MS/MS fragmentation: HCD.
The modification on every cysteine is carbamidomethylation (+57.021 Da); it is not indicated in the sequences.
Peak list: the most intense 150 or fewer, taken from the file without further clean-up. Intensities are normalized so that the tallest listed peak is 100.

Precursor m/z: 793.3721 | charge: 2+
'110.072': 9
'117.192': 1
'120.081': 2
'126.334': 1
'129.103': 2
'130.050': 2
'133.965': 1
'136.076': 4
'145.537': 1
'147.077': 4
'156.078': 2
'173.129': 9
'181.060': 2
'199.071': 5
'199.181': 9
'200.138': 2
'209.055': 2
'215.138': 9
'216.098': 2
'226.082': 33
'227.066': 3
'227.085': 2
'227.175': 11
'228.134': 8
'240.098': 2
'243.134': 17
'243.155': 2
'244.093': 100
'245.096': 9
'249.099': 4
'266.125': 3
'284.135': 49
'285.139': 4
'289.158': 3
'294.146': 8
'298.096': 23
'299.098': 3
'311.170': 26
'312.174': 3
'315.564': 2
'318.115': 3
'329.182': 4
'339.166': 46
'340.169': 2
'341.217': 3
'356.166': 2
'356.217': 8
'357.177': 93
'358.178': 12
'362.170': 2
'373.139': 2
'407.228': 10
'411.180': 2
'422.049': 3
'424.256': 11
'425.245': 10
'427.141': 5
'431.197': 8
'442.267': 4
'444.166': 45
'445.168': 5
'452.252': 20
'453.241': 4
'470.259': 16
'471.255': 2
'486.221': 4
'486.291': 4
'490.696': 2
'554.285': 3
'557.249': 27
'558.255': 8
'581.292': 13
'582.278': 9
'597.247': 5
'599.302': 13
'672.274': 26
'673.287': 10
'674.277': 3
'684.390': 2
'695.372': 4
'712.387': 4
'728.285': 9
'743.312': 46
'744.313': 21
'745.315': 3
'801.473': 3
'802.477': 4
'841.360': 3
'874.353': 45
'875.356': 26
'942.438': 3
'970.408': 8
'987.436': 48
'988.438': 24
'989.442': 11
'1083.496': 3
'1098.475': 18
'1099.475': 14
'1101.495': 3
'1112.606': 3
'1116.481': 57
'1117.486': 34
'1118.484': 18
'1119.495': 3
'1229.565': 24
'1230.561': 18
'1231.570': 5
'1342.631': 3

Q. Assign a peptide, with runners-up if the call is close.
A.
1) ENLIELMADICHQ	99%

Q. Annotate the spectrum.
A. 147.077 -> y1 +Q | 284.135 -> y2 +H | 444.166 -> y3 +C | 557.249 -> y4 +I | 672.274 -> y5 +D | 743.312 -> y6 +A | 874.353 -> y7 +M | 987.436 -> y8 +L | 1116.481 -> y9 +E | 1229.565 -> y10 +I | 244.093 -> b2 +EN | 357.177 -> b3 +L | 470.259 -> b4 +I | 599.302 -> b5 +E | 712.387 -> b6 +L | 130.050 -> y1-NH3 | 266.125 -> y2-H2O | 427.141 -> y3-NH3 | 970.408 -> y8-NH3 | 1098.475 -> y9-H2O | 226.082 -> b2-H2O | 227.066 -> b2-NH3 | 339.166 -> b3-H2O | 452.252 -> b4-H2O | 581.292 -> b5-H2O | 582.278 -> b5-NH3 | 216.098 -> a2 | 329.182 -> a3 | 442.267 -> a4 | 684.390 -> a6 | 199.181 -> internal LI-CO | 200.138 -> internal NL-CO | 215.138 -> internal IE-CO | 227.175 -> internal LI | 228.134 -> internal NL | 243.134 -> internal IE | 298.096 -> internal CH | 341.217 -> internal NLI | 356.217 -> internal LIE | 411.180 -> internal ICH | 431.197 -> internal LMAD | 110.072 -> imm H | 227.085 -> b2-H2O isotope | 245.096 -> b2 isotope | 285.139 -> y2 isotope | 299.098 -> internal CH isotope | 340.169 -> b3-H2O isotope | 358.178 -> b3 isotope | 445.168 -> y3 isotope | 558.255 -> y4 isotope | 744.313 -> y6 isotope | 745.315 -> y6 2nd isotope | 875.356 -> y7 isotope | 988.438 -> y8 isotope | 989.442 -> y8 2nd isotope | 1099.475 -> y9-H2O isotope | 1117.486 -> y9 isotope | 1118.484 -> y9 2nd isotope | 1119.495 -> y9 3rd isotope | 1230.561 -> y10 isotope | 1231.570 -> y10 2nd isotope

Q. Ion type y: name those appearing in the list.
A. y1, y2, y3, y4, y5, y6, y7, y8, y9 and y10.

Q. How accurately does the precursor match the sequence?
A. Calculated m/z: 793.3711; error: +1.3 ppm.

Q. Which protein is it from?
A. Serine-protein kinase ATM (ATM, Q13315), residues 343 to 355.